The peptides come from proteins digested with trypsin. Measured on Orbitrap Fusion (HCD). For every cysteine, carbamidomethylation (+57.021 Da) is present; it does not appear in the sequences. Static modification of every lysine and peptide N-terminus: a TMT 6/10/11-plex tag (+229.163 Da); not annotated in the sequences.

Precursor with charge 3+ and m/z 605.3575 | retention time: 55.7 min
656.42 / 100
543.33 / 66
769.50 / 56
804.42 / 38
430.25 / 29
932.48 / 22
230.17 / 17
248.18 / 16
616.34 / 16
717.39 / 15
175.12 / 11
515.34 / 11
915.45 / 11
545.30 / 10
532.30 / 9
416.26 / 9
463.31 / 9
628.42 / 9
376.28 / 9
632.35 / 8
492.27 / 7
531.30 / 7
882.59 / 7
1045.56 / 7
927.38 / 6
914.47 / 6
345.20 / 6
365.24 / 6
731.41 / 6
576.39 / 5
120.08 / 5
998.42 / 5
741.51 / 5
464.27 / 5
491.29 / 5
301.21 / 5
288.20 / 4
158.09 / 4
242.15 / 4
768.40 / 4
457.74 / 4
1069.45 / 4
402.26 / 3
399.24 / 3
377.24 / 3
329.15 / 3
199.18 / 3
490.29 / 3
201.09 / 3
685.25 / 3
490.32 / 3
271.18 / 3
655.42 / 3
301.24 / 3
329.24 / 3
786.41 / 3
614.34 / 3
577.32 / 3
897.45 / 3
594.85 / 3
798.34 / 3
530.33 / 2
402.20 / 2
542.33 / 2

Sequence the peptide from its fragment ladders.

Converting the precursor at m/z 605.3575 (3+) to neutral mass gives 1813.051 Da.

With water plus a proton (19.018) as the starting point, the y ladder from the C-terminus reads:
y1 175.12: +156.10 = R
y2 288.20: +113.08 = L/I
y3 416.26: +128.06 = Q
y4 545.30: +129.04 = E
y5 616.34: +71.04 = A
y6 717.39: +101.05 = T
y7 804.42: +87.03 = S
y8 932.48: +128.06 = Q
y9 1045.56: +113.08 = L/I
Whole peptide (MH+) minus the last y ion: 768.50 = an open gap

Beginning at a proton (1.007), read the b ions from the N-terminus:
b1 301.21: +300.20 = A with the terminal +229.16
b2 430.25: +129.04 = E
b3 543.33: +113.08 = L/I
b4 656.42: +113.09 = L/I
b5 769.50: +113.08 = L/I
b6 882.59: +113.09 = L/I

Matched to AELLLLQSTAEQLR, 1813.051 Da calc. The steps do not tell L from I, so the letters chosen there are not shown by the ladders.

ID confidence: confident
Assigned peaks: 175.12: y1, 288.20: y2, 416.26: y3, 545.30: y4, 616.34: y5, 717.39: y6, 804.42: y7, 932.48: y8, 1045.56: y9, 301.21: b1, 430.25: b2, 543.33: b3, 656.42: b4, 769.50: b5, 882.59: b6, 158.09: y1-NH3, 271.18: y2-NH3, 399.24: y3-NH3, 786.41: y7-H2O, 914.47: y8-H2O, 915.45: y8-NH3, 457.74: y8-H2O++, 402.26: a2, 515.34: a3, 628.42: a4, 741.51: a5, 201.09: int. AE, 242.15: int. LQ, 329.15: int. AEQ, 230.17: whole tag